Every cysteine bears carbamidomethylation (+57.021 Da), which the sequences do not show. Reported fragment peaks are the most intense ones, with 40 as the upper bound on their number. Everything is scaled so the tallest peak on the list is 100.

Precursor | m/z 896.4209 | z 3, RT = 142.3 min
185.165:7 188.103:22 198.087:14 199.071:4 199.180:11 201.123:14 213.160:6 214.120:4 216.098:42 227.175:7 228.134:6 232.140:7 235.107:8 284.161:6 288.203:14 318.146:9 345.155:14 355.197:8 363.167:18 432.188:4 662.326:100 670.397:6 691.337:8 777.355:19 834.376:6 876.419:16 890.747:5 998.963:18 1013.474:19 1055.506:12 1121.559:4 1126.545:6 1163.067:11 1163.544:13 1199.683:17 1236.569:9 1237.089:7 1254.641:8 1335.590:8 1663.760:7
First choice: no confident match
Precursor neutral mass: 2686.241 Da

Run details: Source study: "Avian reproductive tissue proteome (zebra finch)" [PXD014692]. Sample species: Taeniopygia guttata. The sample: run type: fraction series; extract: RIPA buffer protein extract, SDS-PAGE in-gel tryptic digest. Digest: trypsin. Acquisition details: instrument Q Exactive, fragmentation HCD.